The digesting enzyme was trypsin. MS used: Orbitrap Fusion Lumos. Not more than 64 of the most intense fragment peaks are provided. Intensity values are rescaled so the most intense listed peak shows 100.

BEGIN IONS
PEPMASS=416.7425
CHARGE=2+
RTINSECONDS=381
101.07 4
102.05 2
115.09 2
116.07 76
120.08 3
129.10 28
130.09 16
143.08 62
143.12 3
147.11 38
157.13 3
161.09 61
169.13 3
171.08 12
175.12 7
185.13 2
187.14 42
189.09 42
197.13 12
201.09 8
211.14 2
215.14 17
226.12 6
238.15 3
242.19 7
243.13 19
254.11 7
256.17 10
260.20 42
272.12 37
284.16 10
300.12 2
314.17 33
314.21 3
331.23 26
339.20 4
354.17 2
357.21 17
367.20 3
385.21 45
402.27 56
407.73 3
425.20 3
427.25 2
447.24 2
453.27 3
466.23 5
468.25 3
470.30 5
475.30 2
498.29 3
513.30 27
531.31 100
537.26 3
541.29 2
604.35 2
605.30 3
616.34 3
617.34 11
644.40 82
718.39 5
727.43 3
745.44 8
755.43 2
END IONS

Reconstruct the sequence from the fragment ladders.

The 2+ precursor at m/z 416.7425 corresponds to a neutral mass of 831.470 Da.

We read the y series from the C-terminus, starting from water plus a proton (19.018):
y1 147.11: +128.09 = K
y2 260.20: +113.09 = L/I
y3 331.23: +71.03 = A
y4 402.27: +71.04 = A
y5 531.31: +129.04 = E
y6 644.40: +113.09 = L/I
y7 745.44: +101.04 = T
Subtract the last y ion from the whole peptide (MH+): 87.04 = S

Peptide matched to the spectrum: STIEAALK, computed mass 831.470 Da. Telling L from I takes more than these masses.

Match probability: 0.99
Peak assignments: 102.05: Imm-E, 115.09: AA-28 internal, 129.10: y1-18, 130.09: y1-17, 143.08: AA internal, 147.11: y1, 157.13: AL-28 internal, 161.09: a2, 171.08: b2-18, 185.13: AL internal, 187.14: TI-28 internal, 189.09: b2, 197.13: TI-18 internal, 201.09: EA internal, 215.14: TI internal, 242.19: y2-18, 243.13: IE internal, 254.11: EAA-18 internal, 256.17: AAL internal, 260.20: y2, 272.12: EAA internal, 284.16: b3-18, 314.17: IEA internal, 314.21: y3-17, 331.23: y3, 385.21: IEAA internal, 402.27: y4, 513.30: y5-18, 531.31: y5, 644.40: y6, 727.43: y7-18, 745.44: y7